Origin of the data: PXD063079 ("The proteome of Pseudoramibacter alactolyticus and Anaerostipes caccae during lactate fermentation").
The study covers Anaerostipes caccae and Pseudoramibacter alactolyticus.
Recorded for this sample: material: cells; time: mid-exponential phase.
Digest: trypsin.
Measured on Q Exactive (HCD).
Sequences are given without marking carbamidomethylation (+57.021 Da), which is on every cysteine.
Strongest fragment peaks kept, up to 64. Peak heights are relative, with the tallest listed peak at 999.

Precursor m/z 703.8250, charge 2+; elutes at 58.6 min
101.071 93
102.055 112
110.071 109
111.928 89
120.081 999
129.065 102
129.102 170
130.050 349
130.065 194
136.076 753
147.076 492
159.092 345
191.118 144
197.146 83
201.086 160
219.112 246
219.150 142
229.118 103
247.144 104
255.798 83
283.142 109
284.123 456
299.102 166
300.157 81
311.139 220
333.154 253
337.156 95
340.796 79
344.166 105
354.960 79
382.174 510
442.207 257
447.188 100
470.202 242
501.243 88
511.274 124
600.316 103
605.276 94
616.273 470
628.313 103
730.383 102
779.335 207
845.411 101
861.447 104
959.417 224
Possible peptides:
1. FAYFVYPADWQ (confidence 99%)
Mods: none
Chemical formula: C72H87N13O17
Theoretical neutral mass: 1405.6343 Da
Mass error: +0.8 ppm
Share of listed intensity explained: 70%
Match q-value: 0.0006
Source protein: Ethanolamine utilization protein EutQ (HMP0721_1621, E6MI88)
Protein positions: 134-144
Species: Pseudoramibacter alactolyticus
Precursor neutral mass: 1405.635 Da
Fragment annotation: y1 = 147.08; y2 = 333.15; y5 = 616.27; y6 = 779.34; b2 = 219.11; b3 = 382.17; b5 = 628.31; y1-H2O = 129.07; y1-NH3 = 130.05; a2 = 191.12; a5 = 600.32; internal-FV-CO = 219.15; internal-FV = 247.14; internal-YF-CO = 283.14; internal-PAD = 284.12; internal-YF = 311.14; internal-YPAD = 447.19; internal-PADW = 470.20; Imm-Q = 101.07; Imm-F = 120.08; Imm-Y = 136.08; Imm-W = 159.09